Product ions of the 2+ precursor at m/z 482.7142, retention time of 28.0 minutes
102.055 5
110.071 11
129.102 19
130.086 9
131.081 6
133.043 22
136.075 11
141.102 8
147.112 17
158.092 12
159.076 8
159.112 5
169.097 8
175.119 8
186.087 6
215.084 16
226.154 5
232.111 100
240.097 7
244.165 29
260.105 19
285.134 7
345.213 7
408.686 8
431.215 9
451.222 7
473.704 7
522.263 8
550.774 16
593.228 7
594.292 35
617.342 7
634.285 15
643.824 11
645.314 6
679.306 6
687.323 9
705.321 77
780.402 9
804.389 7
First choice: C[Carbamidomethyl]VAC[Carbamidomethyl]ETPK
P(correct): 0.99
Modifications: carbamidomethylation on C1 and carbamidomethylation on C4
Chemical formula: C38H65N11O14S2
Calculated mass: 963.4154 Da
Error: -1.6 ppm
Matched intensity: 58%
Source protein: Nuclear pore complex protein Nup153 (NUP153, P49790)
Species: Homo sapiens
Assignments:
102.055,imm(E)
129.102,y1-H2O
130.086,y1-NH3
133.043,a1
147.112,y1
226.154,y2-H2O
232.111,a2
244.165,y2
260.105,b2
345.213,y3
473.704,prec-H2O++
634.285,y5
705.321,y6
804.389,y7

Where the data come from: Sample origin: Homo sapiens. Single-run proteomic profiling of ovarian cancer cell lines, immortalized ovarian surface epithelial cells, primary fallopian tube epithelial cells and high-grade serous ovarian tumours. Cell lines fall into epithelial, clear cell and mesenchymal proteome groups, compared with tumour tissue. Conditions of this sample: material: cell line; strain: 59M. Protease used: trypsin. Fragmentation method: HCD.